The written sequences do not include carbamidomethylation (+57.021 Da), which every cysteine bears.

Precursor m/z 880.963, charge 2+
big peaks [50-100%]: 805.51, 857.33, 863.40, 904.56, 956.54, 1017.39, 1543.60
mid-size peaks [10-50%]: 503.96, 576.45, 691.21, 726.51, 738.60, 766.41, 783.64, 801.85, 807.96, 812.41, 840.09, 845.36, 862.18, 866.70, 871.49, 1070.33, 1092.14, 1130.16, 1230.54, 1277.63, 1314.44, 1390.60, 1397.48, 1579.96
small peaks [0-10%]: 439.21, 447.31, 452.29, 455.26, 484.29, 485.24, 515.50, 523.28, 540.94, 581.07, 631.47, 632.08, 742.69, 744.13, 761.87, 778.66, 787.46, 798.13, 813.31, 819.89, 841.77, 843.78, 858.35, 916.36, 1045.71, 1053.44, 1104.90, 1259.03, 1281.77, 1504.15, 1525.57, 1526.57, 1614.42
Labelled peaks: 805.51 -> y7, 857.33 -> b8, 904.56 -> y8, 1017.39 -> y9, 1543.60 -> b14, 956.54 -> b9, 1277.63 -> y11, 1314.44 -> b12, 1130.16 -> y10, 1390.60 -> y12, 1070.33 -> b10, 845.36 -> y15^2, 1397.48 -> b13-H2O, 691.21 -> y6, 484.29 -> b5, 447.31 -> y4, 858.35 -> b8 iso1, 1526.57 -> b14-NH3, 1525.57 -> b14-H2O, 1053.44 -> b10-NH3, 744.13 -> b7
Proposed peptide: AADIIM(+15.99)ILVNDETQAK
ID confidence: 99%
Molecular formula: C75H129N19O27S
Calculated monoisotopic mass: 1759.9026 Da
Intensity explained: 60%
Backbone bonds with an ion: 10 of 15
Source protein: Ketol-acid reductoisomerase (NADP(+)) (ilvC, A0A136WBH6)
Species: Anaerotignum neopropionicum
Residues whose order the peaks leave open: A2-I4, D11-E12, T13-Q14, A15-K16

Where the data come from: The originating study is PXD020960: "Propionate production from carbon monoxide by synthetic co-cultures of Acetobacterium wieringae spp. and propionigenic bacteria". Organisms in this study: Acetobacterium wieringae and Anaerotignum neopropionicum DSM 3847. The study asks how a synthetic co-culture of the carboxydotrophic acetogen Acetobacterium wieringae strain JM and the propionigenic Anaerotignum neopropionicum converts carbon monoxide into propionate. Co-cultures grown on CO with acetate were sampled for proteomics at the acetogenic phase (day 4) and at later propionigenic phases (days 11 and 15); gel lanes were cut into slices and measured separately. Recorded for this sample: strain: Acetobacterium wieringae strain JM + Anaerotignum neopropionicum DSM 3847; material: cell pellet; treatment: carbon monoxide with 20 mM acetate; medium: basal medium with 1 mM formate, 0.1 g/L yeast extract, 20 mM acetate, CO/N2/CO2 (50:30:20) headspace; time: day 15; extract: SDS lysate, in-gel trypsin digest; fraction: gel slice 2. Proteolysis was carried out with trypsin. These are CID spectra acquired on LTQ Orbitrap. Fragments were measured at unit resolution, so match them within 0.5 m/z.